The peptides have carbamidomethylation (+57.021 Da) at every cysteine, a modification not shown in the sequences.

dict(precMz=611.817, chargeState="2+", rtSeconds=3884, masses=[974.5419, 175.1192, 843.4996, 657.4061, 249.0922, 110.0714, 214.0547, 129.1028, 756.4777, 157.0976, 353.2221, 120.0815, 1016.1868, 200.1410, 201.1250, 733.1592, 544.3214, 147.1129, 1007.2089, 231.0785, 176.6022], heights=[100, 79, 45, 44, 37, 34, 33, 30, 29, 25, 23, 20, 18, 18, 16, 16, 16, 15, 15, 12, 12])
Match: TM(ox)MSVLANALR (very high)
Elemental formula: C50H91N15O16S2
Matched intensity: 57%
Cleavages seen: 6 of 10
Measured neutral mass: 1221.619 Da
Residues the ladder does not order: T1-M2, A7-L10
Ion assignments:
y9	974.5419
y1	175.1192
y8	843.4996
y6	657.4061
b2	249.0922
y7	756.4777
y5	544.3214
b2-H2O	231.0785

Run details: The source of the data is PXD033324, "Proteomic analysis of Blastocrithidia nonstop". The sample: organism: Blastocrithidia nonstop; strain: p57; material: cells; extract: tryptic peptides (FASP). The digestion used trypsin. Which instrument and fragmentation? LTQ Orbitrap Elite and HCD.